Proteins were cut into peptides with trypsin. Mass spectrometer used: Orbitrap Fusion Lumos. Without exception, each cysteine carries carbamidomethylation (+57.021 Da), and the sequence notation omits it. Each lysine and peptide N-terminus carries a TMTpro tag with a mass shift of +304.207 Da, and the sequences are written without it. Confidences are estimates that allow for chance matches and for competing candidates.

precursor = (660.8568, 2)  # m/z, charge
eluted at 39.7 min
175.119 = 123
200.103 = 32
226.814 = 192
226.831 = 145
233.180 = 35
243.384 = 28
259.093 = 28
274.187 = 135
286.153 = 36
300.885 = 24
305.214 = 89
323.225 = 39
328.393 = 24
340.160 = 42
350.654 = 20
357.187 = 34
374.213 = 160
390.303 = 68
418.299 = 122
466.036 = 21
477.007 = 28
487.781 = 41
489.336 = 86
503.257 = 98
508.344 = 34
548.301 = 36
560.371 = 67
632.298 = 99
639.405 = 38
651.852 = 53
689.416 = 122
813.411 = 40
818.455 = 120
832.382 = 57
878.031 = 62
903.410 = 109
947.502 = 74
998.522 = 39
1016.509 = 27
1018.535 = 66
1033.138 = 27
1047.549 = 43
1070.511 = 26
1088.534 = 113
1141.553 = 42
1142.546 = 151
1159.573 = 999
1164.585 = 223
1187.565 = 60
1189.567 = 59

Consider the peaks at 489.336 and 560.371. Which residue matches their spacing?
Between the peaks lies a gap of 71.035, matching alanine (A), for which the residue mass is 71.037.

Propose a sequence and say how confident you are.
#1 LAAEEQ(deam)AQR 99%

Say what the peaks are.
175.119 [y1] | 286.153 [y2-NH3] | 305.214 [cleaved tag] | 357.187 [y3-NH3] | 374.213 [y3] | 390.303 [a1] | 418.299 [b1] | 489.336 [b2] | 503.257 [y4] | 560.371 [b3] | 632.298 [y5] | 651.852 [parent-H2O^2] | 689.416 [b4] | 818.455 [b5] | 832.382 [y7] | 903.410 [y8] | 947.502 [b6] | 1018.535 [b7]

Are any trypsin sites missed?
No.

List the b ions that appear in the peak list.
b1, b2, b3, b4, b5, b6 and b7.

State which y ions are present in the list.
y1, y3, y4, y5, y7 and y8.